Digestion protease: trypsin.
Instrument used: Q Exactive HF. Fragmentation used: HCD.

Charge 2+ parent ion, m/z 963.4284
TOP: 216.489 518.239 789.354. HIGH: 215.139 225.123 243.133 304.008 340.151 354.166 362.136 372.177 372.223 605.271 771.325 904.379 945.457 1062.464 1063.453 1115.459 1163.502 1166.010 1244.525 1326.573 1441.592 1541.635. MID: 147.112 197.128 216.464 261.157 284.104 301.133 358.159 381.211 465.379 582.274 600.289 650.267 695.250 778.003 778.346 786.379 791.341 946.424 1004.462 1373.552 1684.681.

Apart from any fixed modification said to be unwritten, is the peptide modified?
Yes. What should be reported: carbamidomethylation on C15.

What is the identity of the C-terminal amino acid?
Lysine, written K.

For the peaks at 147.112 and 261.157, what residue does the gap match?
The interval measures 114.045 and matches asparagine (N), residue mass 114.043.

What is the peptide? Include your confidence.
EIEIDYTGTDPSSPC[Carbamidomethyl]NK
Confidence: confident

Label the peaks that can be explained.
147.112	y1
215.139	a2
225.123	b2-H2O
243.133	b2
261.157	y2
340.151	internal-EID-H2O
354.166	b3-H2O
358.159	internal-EID
372.177	b3
518.239	y4
582.274	b5-H2O
600.289	b5
605.271	y5
789.354	y7
904.379	y8
1004.462	b9-H2O
1062.464	y10
1163.502	y11
1326.573	y12
1441.592	y13

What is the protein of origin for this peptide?
Cell cycle control protein 50A (TMEM30A, Q17QL5), residues 77 to 93.

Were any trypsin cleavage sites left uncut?
None.

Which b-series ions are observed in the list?
b2, b3 and b5.